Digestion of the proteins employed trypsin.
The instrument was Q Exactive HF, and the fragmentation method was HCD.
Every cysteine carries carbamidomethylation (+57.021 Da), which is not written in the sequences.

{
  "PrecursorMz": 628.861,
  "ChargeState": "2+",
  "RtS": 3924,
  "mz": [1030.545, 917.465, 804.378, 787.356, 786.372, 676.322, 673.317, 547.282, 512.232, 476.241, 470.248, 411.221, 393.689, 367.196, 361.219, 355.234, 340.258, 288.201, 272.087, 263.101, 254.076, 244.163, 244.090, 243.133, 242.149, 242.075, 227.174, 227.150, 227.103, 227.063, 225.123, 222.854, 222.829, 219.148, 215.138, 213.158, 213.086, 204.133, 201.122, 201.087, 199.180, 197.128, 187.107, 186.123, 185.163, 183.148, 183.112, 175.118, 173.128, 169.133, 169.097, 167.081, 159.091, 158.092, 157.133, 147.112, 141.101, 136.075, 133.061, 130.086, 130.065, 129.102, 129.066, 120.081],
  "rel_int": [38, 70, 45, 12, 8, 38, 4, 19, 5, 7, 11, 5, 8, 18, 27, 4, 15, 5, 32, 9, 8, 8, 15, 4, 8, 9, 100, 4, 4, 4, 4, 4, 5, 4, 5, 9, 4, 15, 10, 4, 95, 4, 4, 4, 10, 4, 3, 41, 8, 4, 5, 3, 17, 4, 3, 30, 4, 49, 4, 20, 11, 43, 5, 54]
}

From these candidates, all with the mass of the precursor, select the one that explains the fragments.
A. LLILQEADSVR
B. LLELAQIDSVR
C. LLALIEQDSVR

Final answer: A, LLILQEADSVR. b and y ions that find a matching peak: 10 for A, 5 for B and 5 for C.

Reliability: near certain, 99%
Fragment assignments: 175.118 = y1+, 361.219 = y3+, 476.241 = y4+, 547.282 = y5+, 676.322 = y6+, 804.378 = y7+, 917.465 = y8+, 1030.545 = y9+, 227.174 = b2+, 340.258 = b3+, 158.092 = y1-NH3+, 786.372 = y7-H2O+, 787.356 = y7-NH3+, 393.689 = y7-H2O++, 199.180 = a2+, 169.097 = int. SV-H2O, 187.107 = int. SV, 201.087 = int. EA, 242.149 = int. LQ, 355.234 = int. ILQ